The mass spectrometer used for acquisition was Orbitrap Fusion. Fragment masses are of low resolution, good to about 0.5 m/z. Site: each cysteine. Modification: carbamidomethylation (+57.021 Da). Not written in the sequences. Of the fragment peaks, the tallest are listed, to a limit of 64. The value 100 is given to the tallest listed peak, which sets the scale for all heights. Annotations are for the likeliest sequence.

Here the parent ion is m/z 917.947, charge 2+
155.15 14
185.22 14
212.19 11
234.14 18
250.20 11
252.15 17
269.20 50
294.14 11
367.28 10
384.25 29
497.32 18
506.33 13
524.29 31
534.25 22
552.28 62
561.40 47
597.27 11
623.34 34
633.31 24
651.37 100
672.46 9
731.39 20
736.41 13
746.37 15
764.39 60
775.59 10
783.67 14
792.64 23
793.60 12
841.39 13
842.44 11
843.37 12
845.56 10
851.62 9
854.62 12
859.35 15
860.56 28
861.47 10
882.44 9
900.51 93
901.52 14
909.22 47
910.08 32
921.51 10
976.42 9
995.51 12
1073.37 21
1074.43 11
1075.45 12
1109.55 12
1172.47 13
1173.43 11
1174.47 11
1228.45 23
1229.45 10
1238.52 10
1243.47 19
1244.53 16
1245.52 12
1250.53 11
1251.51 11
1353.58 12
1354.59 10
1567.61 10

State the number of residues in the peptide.
Residues: 16.

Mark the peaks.
155.15 -> y1 +K(+8); 212.19 -> y2 +G; 269.20 -> y3 +G; 384.25 -> y4 +D; 497.32 -> y5 +L; 731.39 -> y7 +SF; 859.35 -> y8 +Q; 995.51 -> y9 +K(+8); 1109.55 -> y10 +N; 1238.52 -> y11 +E; 1353.58 -> y12 +D; 792.64 -> y14++ +TE; 860.56 -> y15++ +K(+8); 252.15 -> b2 +DK(+8); 597.27 -> b5 +TED; 976.42 -> b8 +ENK(+8); 367.28 -> y4-NH3; 851.62 -> y15-H2O++; 234.14 -> b2-H2O; 1174.47 -> b10-NH3; 909.22 -> parent-H2O++; 1354.59 -> y12 isotope

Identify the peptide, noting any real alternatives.
  DK(+8)TEDENK(+8)QSFLDGGK(+8), firm

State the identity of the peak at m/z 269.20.
m/z 269.20, ion y3, the last 3 residues (GGK), charge 1+.

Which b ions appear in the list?
b2, b5 and b8.

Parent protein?
Torsin-1A-interacting protein 2 (TOR1AIP2, Q8NFQ8), residues 84 to 99.